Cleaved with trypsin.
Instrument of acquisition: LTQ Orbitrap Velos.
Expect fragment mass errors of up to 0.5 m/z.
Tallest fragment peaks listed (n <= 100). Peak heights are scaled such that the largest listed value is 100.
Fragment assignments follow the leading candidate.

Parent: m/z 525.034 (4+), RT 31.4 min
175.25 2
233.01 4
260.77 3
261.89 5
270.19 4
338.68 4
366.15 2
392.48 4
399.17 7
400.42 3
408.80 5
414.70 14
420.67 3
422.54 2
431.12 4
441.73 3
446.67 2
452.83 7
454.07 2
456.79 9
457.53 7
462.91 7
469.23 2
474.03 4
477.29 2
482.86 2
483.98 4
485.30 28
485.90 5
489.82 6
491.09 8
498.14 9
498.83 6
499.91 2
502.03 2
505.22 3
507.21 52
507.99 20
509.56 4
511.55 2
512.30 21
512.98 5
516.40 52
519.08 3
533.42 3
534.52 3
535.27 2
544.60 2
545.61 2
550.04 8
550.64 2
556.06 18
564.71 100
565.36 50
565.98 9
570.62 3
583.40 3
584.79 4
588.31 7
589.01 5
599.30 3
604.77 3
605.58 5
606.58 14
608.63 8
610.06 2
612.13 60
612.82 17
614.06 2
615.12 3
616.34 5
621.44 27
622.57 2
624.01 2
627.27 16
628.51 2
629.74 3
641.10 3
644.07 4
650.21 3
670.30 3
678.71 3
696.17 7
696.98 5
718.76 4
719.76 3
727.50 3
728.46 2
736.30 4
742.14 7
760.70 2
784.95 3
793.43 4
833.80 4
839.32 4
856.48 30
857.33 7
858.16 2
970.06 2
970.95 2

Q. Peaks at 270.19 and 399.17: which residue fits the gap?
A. It works out to 128.98, which fits glutamate (E) (residue mass 129.04).

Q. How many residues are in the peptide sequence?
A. Residue count: 17.

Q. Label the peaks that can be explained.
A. 431.12 [y3], 456.79 [y7^2+], 507.21 [y8^2+], 564.71 [y9^2+], 621.44 [y10^2+], 414.70 [y10^3+], 270.19 [b2], 399.17 [b3], 512.30 [b4], 856.48 [b7], 485.30 [b8^2+], 498.14 [y8-H2O^2+], 491.09 [y12^3+ or b12^3+], 612.82 [y10-NH3^2+ or y10-H2O^2+], 627.27 [y5 or b5], 857.33 [b7 iso1]

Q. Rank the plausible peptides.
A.
* RLELDDNLDTERPVQKR [almost certain]